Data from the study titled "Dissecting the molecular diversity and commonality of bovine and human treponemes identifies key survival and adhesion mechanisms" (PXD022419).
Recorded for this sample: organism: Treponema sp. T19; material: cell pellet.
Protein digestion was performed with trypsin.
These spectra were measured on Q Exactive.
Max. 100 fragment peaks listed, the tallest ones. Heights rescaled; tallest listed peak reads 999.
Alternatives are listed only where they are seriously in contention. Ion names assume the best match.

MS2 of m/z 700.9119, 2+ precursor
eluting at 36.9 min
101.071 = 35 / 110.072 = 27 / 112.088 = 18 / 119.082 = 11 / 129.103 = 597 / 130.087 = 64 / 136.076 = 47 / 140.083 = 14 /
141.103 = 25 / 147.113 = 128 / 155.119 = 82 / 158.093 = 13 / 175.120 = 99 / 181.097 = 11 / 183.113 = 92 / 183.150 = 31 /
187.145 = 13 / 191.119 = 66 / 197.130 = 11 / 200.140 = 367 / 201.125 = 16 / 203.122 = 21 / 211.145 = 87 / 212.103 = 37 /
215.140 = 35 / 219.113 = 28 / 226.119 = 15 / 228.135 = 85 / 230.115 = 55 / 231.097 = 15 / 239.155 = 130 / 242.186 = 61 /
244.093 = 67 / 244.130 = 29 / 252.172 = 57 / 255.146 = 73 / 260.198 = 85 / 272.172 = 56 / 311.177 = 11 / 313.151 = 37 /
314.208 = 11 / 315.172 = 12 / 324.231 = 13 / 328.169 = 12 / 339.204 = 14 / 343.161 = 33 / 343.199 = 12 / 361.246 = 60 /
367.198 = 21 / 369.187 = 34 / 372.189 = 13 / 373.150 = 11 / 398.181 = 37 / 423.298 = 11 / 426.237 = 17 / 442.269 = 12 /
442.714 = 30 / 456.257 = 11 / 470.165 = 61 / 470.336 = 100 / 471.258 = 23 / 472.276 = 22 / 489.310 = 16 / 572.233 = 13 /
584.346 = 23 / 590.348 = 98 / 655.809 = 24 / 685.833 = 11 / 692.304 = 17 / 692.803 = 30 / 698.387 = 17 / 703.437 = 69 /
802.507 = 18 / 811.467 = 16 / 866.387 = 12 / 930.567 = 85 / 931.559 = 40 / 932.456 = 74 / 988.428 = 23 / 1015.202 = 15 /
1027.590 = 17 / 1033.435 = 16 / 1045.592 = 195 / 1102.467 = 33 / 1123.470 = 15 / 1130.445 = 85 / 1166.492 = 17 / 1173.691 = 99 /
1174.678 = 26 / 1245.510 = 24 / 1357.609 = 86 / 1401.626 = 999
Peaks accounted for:
| m/z | ion |
|---|---|
| 147.11 | y1 |
| 260.20 | y2 |
| 361.25 | y3 |
| 489.31 | y4 |
| 590.35 | y5 |
| 703.44 | y6 |
| 802.51 | y7 |
| 930.57 | y9 |
| 1045.59 | y10 |
| 1173.69 | y11 |
| 228.14 | b2 |
| 471.26 | b4 |
| 698.39 | b7 |
| 811.47 | b8 |
| 129.10 | y1-H2O |
| 130.09 | y1-NH3 |
| 242.19 | y2-H2O |
| 472.28 | y4-NH3 |
| 1027.59 | y10-H2O |
| 339.20 | b3-NH3 |
| 200.14 | a2 |
| 244.09 | int(DGA) |
| 314.21 | int(VLT) |
| 343.16 | int(DGAV) |
| 343.20 | int(LTQ) |
| 372.19 | int(KDGA) |
| 442.27 | int(VLTQ) |
| 101.07 | Q immonium |
Sequence: NLKDGAVLTQTIK, probability 99%
Modified residues: none; Calculated mass: 1399.8035 Da; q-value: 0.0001; From protein: Elongation factor P (efp, A0AA87NMJ5); Protein positions: 43-55; Order not fixed by the main ion series: N1-L2, G5-A6